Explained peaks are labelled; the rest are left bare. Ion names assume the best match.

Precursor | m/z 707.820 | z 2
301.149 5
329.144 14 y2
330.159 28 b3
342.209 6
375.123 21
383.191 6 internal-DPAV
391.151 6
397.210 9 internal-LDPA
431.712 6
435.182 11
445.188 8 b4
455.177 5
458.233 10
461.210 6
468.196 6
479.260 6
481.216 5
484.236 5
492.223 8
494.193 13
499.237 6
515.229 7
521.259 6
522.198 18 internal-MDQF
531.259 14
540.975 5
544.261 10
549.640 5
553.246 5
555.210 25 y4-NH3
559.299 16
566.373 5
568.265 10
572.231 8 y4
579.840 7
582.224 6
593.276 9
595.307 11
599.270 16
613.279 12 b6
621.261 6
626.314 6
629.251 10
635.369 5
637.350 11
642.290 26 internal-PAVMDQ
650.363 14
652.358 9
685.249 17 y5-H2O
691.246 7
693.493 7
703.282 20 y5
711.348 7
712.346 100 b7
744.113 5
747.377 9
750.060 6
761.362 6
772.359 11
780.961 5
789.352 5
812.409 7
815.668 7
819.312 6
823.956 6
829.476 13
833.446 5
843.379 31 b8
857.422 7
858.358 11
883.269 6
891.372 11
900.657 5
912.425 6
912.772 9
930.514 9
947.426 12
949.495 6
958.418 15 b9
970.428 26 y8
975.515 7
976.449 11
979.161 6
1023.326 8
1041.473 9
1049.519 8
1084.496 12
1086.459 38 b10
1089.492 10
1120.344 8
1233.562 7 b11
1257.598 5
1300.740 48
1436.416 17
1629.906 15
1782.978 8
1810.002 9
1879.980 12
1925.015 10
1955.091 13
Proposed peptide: SELDPAVMDQFY
Match probability: 0.90
Elemental formula: C63H91N13O22S
Backbone bonds with an ion: 8 of 11
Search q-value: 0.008
Taxon: Homo sapiens

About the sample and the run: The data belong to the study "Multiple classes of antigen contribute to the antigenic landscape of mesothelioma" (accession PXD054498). Organism(s): Homo sapiens. Recorded for this sample: material: pleural effusion cells; clinical group: epithelioid malignant pleural mesothelioma; extract: HLA class I peptides (W6/32 immunoprecipitation). Sample preparation did not include digestion with a protease. Spectra from Bruker Daltonics timsTOF series.